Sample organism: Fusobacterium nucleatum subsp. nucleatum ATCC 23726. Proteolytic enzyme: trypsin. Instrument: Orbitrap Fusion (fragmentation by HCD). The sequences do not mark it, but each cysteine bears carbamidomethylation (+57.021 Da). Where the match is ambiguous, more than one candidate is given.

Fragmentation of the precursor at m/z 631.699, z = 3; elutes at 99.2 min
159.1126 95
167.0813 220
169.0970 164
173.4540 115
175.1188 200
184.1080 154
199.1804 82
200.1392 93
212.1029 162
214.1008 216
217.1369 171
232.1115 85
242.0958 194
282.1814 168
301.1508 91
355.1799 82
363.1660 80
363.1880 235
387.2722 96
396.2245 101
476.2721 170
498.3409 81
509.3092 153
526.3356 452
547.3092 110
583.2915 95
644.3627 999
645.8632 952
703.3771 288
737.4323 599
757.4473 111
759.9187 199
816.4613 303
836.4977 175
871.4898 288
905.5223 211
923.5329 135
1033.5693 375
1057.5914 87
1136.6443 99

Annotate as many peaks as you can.
363.1880 -> y3, 476.2721 -> y4, 547.3092 -> y5, 644.3627 -> y6, 757.4473 -> y7, 871.4898 -> y8, 1057.5914 -> y10, 526.3356 -> b5, 737.4323 -> b7, 836.4977 -> b8, 923.5329 -> b9, 1136.6443 -> b11, 169.0970 -> b2-NH3, 282.1814 -> b3-NH3, 396.2245 -> b4-NH3, 509.3092 -> b5-NH3, 905.5223 -> b9-H2O, 498.3409 -> a5, 184.1080 -> internal PN-CO, 212.1029 -> internal PN, 301.1508 -> internal NVS

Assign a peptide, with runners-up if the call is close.
KGINLPNVSVNLPALSEK
Assignment confidence: firm, 99%

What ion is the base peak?
The peak at m/z 644.3627 is the ion y6, which here means the last 6 residues (PALSEK), charge 1+.

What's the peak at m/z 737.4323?
What appears at m/z 737.4323 is b7, namely the first 7 residues (KGINLPN), charge 1+.

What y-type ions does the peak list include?
y3, y4, y5, y6, y7, y8 and y10.